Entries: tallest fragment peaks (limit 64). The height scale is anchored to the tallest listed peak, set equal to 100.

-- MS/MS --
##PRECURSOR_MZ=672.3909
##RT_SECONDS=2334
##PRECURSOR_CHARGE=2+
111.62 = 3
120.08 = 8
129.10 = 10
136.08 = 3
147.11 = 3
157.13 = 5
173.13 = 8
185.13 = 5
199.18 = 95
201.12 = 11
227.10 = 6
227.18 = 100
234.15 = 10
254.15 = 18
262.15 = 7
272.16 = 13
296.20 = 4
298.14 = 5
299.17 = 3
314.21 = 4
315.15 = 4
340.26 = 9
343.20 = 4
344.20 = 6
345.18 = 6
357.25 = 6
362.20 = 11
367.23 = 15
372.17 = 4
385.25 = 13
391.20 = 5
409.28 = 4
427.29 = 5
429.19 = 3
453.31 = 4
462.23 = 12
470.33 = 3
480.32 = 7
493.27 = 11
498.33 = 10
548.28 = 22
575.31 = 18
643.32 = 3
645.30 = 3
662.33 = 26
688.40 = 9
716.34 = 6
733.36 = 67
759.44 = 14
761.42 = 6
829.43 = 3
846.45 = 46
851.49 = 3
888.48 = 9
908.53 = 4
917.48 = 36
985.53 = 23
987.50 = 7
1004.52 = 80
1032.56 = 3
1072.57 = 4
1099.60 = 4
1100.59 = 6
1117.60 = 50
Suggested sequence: LLLSAIANWQSK
Match probability: 99%
Other possibilities: none in contention
Mods: none; Chemical formula: C62H102N16O17; Calculated mass: 1342.7609 Da; Mass error: +4.7 ppm; Taxon: Cellulophaga lytica; Precursor neutral mass: 1342.767 Da; Stretches of unproven order: none
Annotation: 129.10 is y1-H2O | 147.11 is y1 | 157.13 is internal AI-CO | 173.13 is internal LS-CO | 185.13 is internal AI | 199.18 is a2 | 201.12 is internal LS | 227.18 is b2 | 234.15 is y2 | 254.15 is internal LSA-H2O | 272.16 is internal LSA | 296.20 is internal LLS-H2O | 299.17 is internal IAN | 314.21 is internal LLS | 315.15 is internal WQ | 340.26 is b3 | 343.20 is internal SAIA | 344.20 is y3-H2O | 345.18 is y3-NH3 | 362.20 is y3 | 372.17 is internal ANW | 385.25 is internal LLSA | 409.28 is b4-H2O | 427.29 is b4 | 429.19 is internal NWQ | 470.33 is a5 | 480.32 is b5-H2O | 498.33 is b5 | 548.28 is y4 | 645.30 is y5-NH3 | 662.33 is y5 | 716.34 is y6-NH3 | 733.36 is y6 | 829.43 is y7-NH3 | 846.45 is y7 | 917.48 is y8 | 987.50 is y9-NH3 | 1004.52 is y9 | 1099.60 is y10-H2O | 1117.60 is y10

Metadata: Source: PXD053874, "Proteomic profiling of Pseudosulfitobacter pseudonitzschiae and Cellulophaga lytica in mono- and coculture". Species in the dataset: Cellulophaga lytica and Pseudosulfitobacter pseudonitzschiae. Conditions of this sample: material: cells from agar colonies; medium: RMAR agar (1.2% agar). Proteolytic enzyme: trypsin. Tandem mass spectra were obtained on Orbitrap Exploris 480 by means of HCD fragmentation.